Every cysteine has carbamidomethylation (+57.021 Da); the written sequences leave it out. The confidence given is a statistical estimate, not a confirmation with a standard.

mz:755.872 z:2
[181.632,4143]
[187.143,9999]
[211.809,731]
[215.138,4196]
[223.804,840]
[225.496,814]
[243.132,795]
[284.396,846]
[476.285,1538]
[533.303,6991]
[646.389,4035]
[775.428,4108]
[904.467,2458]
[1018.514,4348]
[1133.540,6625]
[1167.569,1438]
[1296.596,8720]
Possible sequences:
#1 TLYDNEEIGSLTR [almost certain]
Chemical formula: C64H103N17O25
Monoisotopic mass: 1509.7311 Da
Intensity explained: 86%
Backbone bonds with an ion: 8 of 12
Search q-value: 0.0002
Source protein: Vacuolar aminopeptidase 1 (APE1, P14904)
Cleavage: one end was not made by the enzyme
Peak identities: [(187.14, "a2"), (215.14, "b2"), (243.13, "int EI"), (476.29, "y4"), (533.30, "y5"), (646.39, "y6"), (775.43, "y7"), (904.47, "y8"), (1018.51, "y9"), (1133.54, "y10"), (1296.60, "y11")]

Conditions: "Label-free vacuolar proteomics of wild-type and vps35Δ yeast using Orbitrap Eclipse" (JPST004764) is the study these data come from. Species: Saccharomyces cerevisiae. The sample: strain: BY4741; material: isolated vacuoles; genotype: wild type; time: stationary phase. Proteins were cut into peptides with trypsin. Measured on Orbitrap Eclipse (HCD).